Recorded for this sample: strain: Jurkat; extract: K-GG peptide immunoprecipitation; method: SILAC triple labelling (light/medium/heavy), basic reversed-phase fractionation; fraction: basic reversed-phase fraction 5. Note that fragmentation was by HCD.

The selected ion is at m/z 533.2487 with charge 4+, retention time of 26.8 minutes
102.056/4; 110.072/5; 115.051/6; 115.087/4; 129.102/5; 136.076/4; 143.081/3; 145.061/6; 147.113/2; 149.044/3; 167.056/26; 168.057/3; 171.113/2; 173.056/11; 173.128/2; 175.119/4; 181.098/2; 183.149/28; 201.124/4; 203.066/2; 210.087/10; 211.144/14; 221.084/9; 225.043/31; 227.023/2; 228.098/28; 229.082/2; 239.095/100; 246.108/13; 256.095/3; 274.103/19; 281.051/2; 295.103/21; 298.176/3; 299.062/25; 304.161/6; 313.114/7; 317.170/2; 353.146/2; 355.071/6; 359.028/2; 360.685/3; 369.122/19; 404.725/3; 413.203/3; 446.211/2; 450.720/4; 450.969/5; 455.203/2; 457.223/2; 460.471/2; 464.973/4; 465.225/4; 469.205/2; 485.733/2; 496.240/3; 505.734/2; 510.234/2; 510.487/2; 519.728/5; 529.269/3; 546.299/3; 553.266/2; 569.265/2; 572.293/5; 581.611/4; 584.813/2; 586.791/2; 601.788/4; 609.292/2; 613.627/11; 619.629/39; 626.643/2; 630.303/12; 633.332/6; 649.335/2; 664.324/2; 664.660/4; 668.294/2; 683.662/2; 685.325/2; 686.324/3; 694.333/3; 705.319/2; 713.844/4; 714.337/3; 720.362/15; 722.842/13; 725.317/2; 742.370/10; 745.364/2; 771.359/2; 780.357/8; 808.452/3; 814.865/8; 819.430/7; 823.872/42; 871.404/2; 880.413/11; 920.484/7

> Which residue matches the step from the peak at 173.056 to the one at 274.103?
Spacing 101.047 -> threonine (T), residue mass 101.048.

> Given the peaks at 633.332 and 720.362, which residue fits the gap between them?
Observed difference: 87.030. Matching residue: serine (S). Residue mass: 87.032.

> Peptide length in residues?
The peptide has 20 residues.

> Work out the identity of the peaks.
102.056 immonium E | 110.072 immonium H | 115.051 y1-H2O | 145.061 a2 | 173.056 b2 | 246.108 a3 | 256.095 b3-H2O | 274.103 b3 | 298.176 internal PLS | 317.170 y5^2 | 353.146 b4-H2O | 360.685 y6^2 | 413.203 internal PLSD | 464.973 y17^4 | 465.225 y17^4 iso1 | 529.269 y9^2 | 546.299 y4 | 553.266 b6-H2O | 586.791 y10^2 | 619.629 y17^3 | 630.303 y11^2 | 633.332 y5 | 668.294 b7-H2O | 685.325 y12-H2O^2 | 694.333 y12^2 | 713.844 y13-H2O^2 | 720.362 y6 | 722.842 y13^2 | 725.317 b8-H2O | 780.357 y14^2 | 814.865 y15-H2O^2 | 819.430 y7 | 823.872 y15^2 | 871.404 y16-H2O^2 | 880.413 y16^2 | 920.484 y8

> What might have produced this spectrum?
1. DGTPLSDGQSN[+0.9840]HTVSSKERN [very strong, 98%]